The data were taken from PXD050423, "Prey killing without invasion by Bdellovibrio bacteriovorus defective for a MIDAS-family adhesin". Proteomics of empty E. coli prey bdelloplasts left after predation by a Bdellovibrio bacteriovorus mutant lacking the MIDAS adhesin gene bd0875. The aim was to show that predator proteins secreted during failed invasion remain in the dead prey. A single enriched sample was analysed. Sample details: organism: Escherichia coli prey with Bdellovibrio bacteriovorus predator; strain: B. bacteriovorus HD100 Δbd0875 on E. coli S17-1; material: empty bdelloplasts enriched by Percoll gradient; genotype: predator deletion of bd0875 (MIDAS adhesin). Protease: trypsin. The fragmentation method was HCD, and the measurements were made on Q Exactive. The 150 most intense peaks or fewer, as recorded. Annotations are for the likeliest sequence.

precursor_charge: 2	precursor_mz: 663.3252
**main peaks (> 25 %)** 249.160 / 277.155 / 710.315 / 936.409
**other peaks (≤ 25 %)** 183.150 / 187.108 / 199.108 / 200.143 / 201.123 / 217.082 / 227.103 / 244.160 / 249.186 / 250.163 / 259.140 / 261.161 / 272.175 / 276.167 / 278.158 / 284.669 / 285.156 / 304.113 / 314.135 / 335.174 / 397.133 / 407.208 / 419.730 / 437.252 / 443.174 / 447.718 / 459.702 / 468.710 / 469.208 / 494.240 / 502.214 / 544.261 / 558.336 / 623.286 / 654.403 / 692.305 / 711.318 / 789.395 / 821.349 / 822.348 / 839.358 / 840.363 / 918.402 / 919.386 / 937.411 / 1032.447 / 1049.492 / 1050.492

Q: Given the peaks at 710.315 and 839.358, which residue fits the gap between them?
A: Here the gap is 129.043, a match for glutamate (E) with its residue mass of 129.043.

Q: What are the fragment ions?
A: 199.108 [int(PE-28)], 217.082 [int(ES)], 227.103 [int(PE)], 249.160 [a2], 250.163 [a2 M+1], 276.167 [y2], 277.155 [b2], 278.158 [b2 M+1], 304.113 [int(SES)], 314.135 [int(PES)], 407.208 [y3], 459.702 [y8-18^2], 468.710 [y8^2], 469.208 [y8^2 M+1], 494.240 [y4], 623.286 [y5], 692.305 [y6-18], 710.315 [y6], 711.318 [y6 M+1], 821.349 [y7-18], 822.348 [y7-18 M+1], 839.358 [y7], 840.363 [y7 M+1], 918.402 [y8-18], 919.386 [y8-17], 936.409 [y8], 937.411 [y8 M+1], 1049.492 [y9], 1050.492 [y9 M+1]

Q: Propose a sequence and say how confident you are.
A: {"LYLPESESMTR": 0.99}

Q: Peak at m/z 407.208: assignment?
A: Identity of m/z 407.208: y3 - the last 3 residues (MTR), charge 1+.